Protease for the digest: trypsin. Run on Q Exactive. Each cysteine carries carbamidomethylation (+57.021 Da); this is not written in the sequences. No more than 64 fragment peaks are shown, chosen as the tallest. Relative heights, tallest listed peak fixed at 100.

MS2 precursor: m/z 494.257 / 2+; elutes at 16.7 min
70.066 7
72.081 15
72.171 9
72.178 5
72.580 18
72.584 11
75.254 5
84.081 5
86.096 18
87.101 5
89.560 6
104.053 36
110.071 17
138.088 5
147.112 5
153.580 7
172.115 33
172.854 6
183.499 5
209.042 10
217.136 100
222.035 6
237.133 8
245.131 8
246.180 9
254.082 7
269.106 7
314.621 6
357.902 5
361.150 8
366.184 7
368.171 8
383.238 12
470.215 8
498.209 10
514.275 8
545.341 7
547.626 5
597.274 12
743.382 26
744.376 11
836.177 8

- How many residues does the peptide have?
  Its length is 8 residues.

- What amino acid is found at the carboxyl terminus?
  Residue: lysine (K).

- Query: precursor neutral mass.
  With 1.00728 as the proton mass, (m/z − 1.00728) × 2 = 986.499 Da.

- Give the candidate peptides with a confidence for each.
  MITQMHVK
Est. probability: 0.99

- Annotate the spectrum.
  147.112 -> y1+, 246.180 -> y2+, 383.238 -> y3+, 514.275 -> y4+, 743.382 -> y6+, 245.131 -> b2+, 217.136 -> a2+, 237.133 -> int(HV), 269.106 -> int(MH), 361.150 -> int(TQM), 368.171 -> int(MHV), 498.209 -> int(TQMH), 72.081 -> imm V, 84.081 -> imm K-NH3, 86.096 -> imm L/I, 104.053 -> imm M, 110.071 -> imm H

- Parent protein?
  BFN domain-containing protein (NITMOv2_1764, A0A0K2GBD7), residues 1 to 8.

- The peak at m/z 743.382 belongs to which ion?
  m/z 743.382, ion y6+, the last 6 residues (TQMHVK), charge 1+.

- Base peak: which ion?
  m/z 217.136: a2+, the first 2 residues (MI), charge 1+, minus CO.

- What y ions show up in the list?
  y1, y2, y3, y4 and y6.